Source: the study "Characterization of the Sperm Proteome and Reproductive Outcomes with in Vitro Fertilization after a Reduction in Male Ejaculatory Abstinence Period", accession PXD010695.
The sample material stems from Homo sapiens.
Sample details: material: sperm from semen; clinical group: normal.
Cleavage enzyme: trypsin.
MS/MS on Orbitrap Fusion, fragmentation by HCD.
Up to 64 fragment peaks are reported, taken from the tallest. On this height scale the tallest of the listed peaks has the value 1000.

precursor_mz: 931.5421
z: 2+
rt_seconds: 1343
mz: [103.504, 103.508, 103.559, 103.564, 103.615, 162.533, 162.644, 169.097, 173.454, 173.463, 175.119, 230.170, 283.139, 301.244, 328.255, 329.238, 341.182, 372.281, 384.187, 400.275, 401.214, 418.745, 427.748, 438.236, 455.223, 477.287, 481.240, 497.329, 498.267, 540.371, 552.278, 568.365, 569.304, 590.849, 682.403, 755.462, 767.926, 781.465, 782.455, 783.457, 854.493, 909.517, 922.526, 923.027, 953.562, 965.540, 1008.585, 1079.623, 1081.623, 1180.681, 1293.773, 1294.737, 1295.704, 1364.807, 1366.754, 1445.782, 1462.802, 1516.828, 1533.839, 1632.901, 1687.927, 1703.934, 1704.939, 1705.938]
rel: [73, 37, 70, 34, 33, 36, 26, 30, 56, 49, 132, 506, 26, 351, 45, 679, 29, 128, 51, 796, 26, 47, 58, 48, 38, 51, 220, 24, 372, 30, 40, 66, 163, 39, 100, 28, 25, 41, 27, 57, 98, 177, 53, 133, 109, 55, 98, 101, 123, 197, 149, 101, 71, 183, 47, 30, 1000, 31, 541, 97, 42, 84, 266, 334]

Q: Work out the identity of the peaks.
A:
mz,ion
175.119,y1
401.214,y3
498.267,y4
569.304,y5
909.517,y8
1008.585,y9
1079.623,y10
1462.802,y14
1533.839,y15
329.238,b1
400.275,b2
497.329,b3
568.365,b4
682.403,b5
783.457,b6
854.493,b7
953.562,b8
1081.623,b9
1180.681,b10
1293.773,b11
1364.807,b12
384.187,y3-17
481.240,y4-17
552.278,y5-17
1445.782,y14-17
301.244,a1
372.281,a2
540.371,a4
755.462,a6
922.526,precursor-18^2
923.027,precursor-17^2
169.097,internal-AP
283.139,internal-PAN
455.223,internal-PANTA
230.170,whole tag

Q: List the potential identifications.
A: [TMT6plex]-VAPANTAVQVIAPPER (near certain)

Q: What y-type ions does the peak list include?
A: y1, y3, y4, y5, y8, y9, y10, y14 and y15.